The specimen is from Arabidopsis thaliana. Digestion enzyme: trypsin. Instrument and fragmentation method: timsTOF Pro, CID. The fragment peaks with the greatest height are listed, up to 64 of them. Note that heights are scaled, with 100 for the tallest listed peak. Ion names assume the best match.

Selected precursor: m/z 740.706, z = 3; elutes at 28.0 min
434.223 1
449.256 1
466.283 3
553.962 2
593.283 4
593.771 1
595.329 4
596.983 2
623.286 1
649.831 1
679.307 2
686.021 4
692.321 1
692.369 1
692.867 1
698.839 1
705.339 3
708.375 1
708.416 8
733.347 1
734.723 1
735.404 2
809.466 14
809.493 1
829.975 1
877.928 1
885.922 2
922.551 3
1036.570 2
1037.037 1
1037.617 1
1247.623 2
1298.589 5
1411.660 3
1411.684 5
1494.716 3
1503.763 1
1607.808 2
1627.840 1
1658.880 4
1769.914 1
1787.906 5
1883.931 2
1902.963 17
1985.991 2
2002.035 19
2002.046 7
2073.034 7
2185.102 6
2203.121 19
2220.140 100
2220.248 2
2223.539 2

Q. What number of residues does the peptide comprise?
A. 18 amino acid residues.

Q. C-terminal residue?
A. It is arginine (R).

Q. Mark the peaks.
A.
466.28  y3
595.33  y4
708.42  y5
809.47  y6
922.55  y7
1036.57  y8
1658.88  y13
1787.91  y14
1902.96  y15
2002.04  y16
2073.03  y17
1037.04  y17(2+)
1298.59  b11
1411.66  b12
877.93  b15(2+)
449.26  y3-NH3
1769.91  y14-H2O
1494.72  b13-H2O
1607.81  b14-H2O
734.72  precursor-H2O(3+)
2220.14  precursor

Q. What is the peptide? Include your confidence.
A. FAVDEHNKNENLTLEYKR, almost certain, 99%

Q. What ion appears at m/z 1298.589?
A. The ion at m/z 1298.589 is b11, corresponding to the first 11 residues (FAVDEHNKNEN), charge 1+.

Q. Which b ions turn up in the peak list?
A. b11, b12 and b15.

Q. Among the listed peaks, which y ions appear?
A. y3, y4, y5, y6, y7, y8, y13, y14, y15, y16 and y17.